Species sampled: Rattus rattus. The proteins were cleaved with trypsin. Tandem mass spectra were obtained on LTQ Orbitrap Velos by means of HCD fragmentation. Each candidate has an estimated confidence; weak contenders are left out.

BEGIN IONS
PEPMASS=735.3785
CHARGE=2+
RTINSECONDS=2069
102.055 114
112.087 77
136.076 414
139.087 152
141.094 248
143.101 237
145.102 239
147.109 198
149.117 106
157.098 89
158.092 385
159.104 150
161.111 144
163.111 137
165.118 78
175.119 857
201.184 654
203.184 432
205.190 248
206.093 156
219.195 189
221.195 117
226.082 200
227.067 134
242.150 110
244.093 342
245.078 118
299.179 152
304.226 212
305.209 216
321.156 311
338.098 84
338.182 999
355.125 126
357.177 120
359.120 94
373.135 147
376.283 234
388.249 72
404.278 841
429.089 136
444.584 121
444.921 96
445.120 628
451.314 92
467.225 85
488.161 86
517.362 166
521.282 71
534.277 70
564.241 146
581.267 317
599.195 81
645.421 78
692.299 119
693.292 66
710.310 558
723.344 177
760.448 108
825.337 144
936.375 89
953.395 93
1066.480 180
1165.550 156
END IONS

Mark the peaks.
y1 +R	175.119
y2 +Y	338.182
y3 +E	467.225
y4 +N	581.267
y5 +E	710.310
y6 +D	825.337
y7 +Q	953.395
y8 +L	1066.480
b1 +[+304.2054]-V	404.278
b2 +L	517.362
b3 +Q	645.421
b4 +D	760.448
y1-NH3	158.092
y2-NH3	321.156
y4-NH3	564.241
y5-H2O	692.299
y7-NH3	936.375
a1	376.283
internal-DE-H2O	227.067
internal-LQ	242.150
internal-QD	244.093
internal-DE	245.078
internal-QDE-H2O	355.125
internal-LQD	357.177
internal-DEN	359.120
internal-QDE	373.135
internal-DENE	488.161
Imm-E	102.055
Imm-R-NH3	112.087
Imm-Y	136.076
cleaved tag	305.209
y5-H2O 13C	693.292

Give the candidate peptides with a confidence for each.
[+304.2054]-VLQDENEYR (prob. 0.99)

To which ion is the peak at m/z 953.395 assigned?
The peak at m/z 953.395 belongs to y7, i.e. the last 7 residues (QDENEYR), charge 1+.